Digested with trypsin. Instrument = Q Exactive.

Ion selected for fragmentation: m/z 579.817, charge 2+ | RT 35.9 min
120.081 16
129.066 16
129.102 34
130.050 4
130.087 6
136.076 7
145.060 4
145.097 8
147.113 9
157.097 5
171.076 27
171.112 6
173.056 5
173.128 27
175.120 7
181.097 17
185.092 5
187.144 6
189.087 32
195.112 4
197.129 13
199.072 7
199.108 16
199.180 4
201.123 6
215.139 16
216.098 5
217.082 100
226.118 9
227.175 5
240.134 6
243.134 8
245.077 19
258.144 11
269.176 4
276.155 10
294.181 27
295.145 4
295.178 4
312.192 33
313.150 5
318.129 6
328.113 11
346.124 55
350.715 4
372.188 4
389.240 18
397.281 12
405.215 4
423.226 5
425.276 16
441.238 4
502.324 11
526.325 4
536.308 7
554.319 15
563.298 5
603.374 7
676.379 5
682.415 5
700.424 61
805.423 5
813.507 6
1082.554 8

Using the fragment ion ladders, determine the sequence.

Precursor at m/z 579.817 and 2+, hence neutral mass 1157.619 Da.

y fragments, read from the C-terminus, starting with one water and one proton (19.018):
y1 147.113: +128.095 = K
y2 276.155: +129.042 = E
y3 389.240: +113.085 = L/I
y4 502.324: +113.084 = L/I
y5 603.374: +101.050 = T
y6 700.424: +97.050 = P
y7 813.507: +113.083 = L/I
Step from the last y ion to MH+: 345.12 = a stretch of undetermined residues

b series, N-terminal residue first, counted from a proton (1.007):
b2 217.082: +216.075 = maybe C + L/I, or D + T, or E + S; order not shown
b3 346.124: +129.042 = E

So far the sequence reads [216.075 Da]ELPTLLEK, with masses in place of the unread parts. I and L are not distinguished.

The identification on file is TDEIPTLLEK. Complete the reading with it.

216.075 Da is TD, whose residues add up to 216.075.
Its calculated mass is 1157.618 Da, and the precursor gives 1157.619.

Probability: 0.99
Labelled peaks: y1-H2O at 129.102, y1-NH3 at 130.087, y1 at 147.113, internal-PT-CO at 171.112, internal-PT-H2O at 181.097, internal-TL-CO at 187.144, a2 at 189.087, internal-TL-H2O at 197.129, b2-H2O at 199.072, internal-PT at 199.108, internal-LL-CO at 199.180, internal-TL at 215.139, b2 at 217.082, internal-LL at 227.175, internal-EI at 243.134, internal-DE at 245.077, y2-H2O at 258.144, y2 at 276.155, internal-IPT-H2O at 294.181, internal-IPT at 312.192, a3 at 318.129, b3-H2O at 328.113, b3 at 346.124, y6^2 at 350.715, y3 at 389.240, internal-IPTL at 425.276, y4 at 502.324, internal-PTLLE at 554.319, y5 at 603.374, y6-H2O at 682.415, y6 at 700.424, y7 at 813.507